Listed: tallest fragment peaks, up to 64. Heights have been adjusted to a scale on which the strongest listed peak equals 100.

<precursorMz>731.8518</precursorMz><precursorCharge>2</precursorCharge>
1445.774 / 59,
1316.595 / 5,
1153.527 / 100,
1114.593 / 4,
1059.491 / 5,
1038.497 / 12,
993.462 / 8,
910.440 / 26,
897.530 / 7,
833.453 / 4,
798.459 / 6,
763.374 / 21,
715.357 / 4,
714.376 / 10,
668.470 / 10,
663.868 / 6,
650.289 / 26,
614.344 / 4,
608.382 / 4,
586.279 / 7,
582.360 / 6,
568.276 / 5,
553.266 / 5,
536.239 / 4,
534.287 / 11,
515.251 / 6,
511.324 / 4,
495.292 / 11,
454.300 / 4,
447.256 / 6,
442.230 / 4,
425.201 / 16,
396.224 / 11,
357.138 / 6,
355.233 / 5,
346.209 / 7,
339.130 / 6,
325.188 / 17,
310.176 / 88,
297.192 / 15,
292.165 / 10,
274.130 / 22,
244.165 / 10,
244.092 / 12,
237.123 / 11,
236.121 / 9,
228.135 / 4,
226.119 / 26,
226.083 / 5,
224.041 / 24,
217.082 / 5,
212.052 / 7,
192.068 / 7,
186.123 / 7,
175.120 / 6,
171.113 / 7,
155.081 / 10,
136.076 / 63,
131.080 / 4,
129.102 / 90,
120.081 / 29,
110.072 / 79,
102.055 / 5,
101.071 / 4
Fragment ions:
y_2: 310.176
y_3: 425.201
y_4: 553.266
b_5: 650.289
b_6: 763.374
b_7: 910.440
b_8: 1038.497
b_9: 1153.527
b_10: 1316.595
y_1-H2O: 129.102
y_2-H2O: 292.165
y_4-NH3: 536.239
a_2: 237.123
Imm-Q: 101.071
Imm-F: 120.081
Imm-Y: 136.076
Rank 1: TYRNDLFQDYK, 99%
Modified residues: none | Bond coverage: 6 of 10 | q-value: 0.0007 | Species: Bacillus subtilis | Observed mass: 1461.689 Da | Residues whose order the peaks leave open: T1-D5

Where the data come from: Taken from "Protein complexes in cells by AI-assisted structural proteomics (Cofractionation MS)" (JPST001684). Sample organism: Bacillus subtilis subsp. subtilis str. 168. Digestion: trypsin. Source instrument: Q Exactive.